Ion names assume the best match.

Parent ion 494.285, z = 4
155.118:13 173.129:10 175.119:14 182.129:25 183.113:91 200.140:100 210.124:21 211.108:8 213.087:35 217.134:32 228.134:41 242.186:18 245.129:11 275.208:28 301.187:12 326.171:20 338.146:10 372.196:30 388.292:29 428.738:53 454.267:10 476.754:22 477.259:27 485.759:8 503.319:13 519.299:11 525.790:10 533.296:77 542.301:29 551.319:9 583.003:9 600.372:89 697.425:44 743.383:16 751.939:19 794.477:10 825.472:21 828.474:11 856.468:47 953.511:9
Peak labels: 275.208 -> y2 +KK, 388.292 -> y3 +I, 503.319 -> y4 +D, 600.372 -> y5 +P, 697.425 -> y6 +P, 794.477 -> y7 +P, 751.939 -> y13++, 825.472 -> y14++ +F, 583.003 -> y15+++ +P, 228.134 -> b2 +QV, 485.759 -> b8++, 542.301 -> b9++ +L, 210.124 -> b2-H2O, 211.108 -> b2-NH3, 476.754 -> b8-H2O++, 533.296 -> b9-H2O++, 200.140 -> a2, 213.087 -> internal PD, 217.134 -> internal PF-CO, 242.186 -> internal IK, 245.129 -> internal PF, 326.171 -> internal PDI, 454.267 -> internal PDIK, 551.319 -> internal PPDIK, 743.383 -> internal PFNEVR
What it could be:
#1 QVPFNEVRLPPPPDIKK | confident, 99%
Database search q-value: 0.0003 | Protein's organism: Homo sapiens | Observed mass: 1973.111 Da

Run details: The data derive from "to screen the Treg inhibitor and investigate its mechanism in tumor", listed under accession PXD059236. Source organism: Homo sapiens. Sample details: strain: HEK293T expressing RUNX1-Clu-Myc; genotype: overexpression of RUNX1-Clu-Myc; treatment: MG132 then Lanatoside C; dose: MG132 5 µM; time: MG132 1 h, then Lanatoside C 6 h. Peptides were generated by digestion with trypsin. MS2 spectra: HCD, acquired on Orbitrap Fusion Lumos.